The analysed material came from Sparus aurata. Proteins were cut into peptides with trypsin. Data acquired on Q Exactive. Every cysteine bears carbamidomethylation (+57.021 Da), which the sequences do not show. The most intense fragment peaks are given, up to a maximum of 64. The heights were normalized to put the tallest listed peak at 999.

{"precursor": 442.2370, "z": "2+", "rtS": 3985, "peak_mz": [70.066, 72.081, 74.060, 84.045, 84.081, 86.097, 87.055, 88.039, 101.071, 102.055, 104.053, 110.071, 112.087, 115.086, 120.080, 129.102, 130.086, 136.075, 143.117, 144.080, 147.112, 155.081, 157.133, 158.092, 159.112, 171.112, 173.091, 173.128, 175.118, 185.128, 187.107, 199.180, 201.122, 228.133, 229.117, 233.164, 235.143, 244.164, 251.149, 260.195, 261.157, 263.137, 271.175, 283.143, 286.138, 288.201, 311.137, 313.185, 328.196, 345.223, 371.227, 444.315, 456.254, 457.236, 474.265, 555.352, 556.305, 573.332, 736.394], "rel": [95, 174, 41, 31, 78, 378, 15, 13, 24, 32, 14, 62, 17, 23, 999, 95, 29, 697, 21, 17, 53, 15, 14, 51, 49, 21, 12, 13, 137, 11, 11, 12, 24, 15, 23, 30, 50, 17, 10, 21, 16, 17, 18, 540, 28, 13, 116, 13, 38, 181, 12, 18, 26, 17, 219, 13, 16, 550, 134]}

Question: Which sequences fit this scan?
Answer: FYVEGLR
Est. probability: 0.99
Not ruled out: none close

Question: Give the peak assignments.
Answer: immonium F = 120.080, immonium Y = 136.075, y5+ = 573.332, a2+ = 283.143, immonium L/I = 86.097, y4+ = 474.265, y3+ = 345.223, immonium V = 72.081, y1+ = 175.118, y6+ = 736.394, b2+ = 311.137, y1-NH3+ = 158.092, internal YV-CO = 235.143, y3-NH3+ = 328.196, immonium E = 102.055, immonium E-H2O = 84.045, internal VEG = 286.138, y4-H2O+ = 456.254, internal VE-CO = 201.122, internal VE = 229.117, internal GL-CO = 143.117, internal GL = 171.112, y2-NH3+ = 271.175, y4-NH3+ = 457.236, immonium R-NH3 = 112.087, internal YV = 263.137, y5-NH3+ = 556.305, y2+ = 288.201

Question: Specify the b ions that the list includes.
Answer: b2.

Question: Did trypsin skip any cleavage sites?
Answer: No missed cleavages.

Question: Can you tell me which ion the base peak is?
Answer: Assignment for m/z 120.080: immonium F, i.e. the immonium ion of phenylalanine.

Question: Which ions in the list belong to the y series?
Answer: y1, y2, y3, y4, y5 and y6.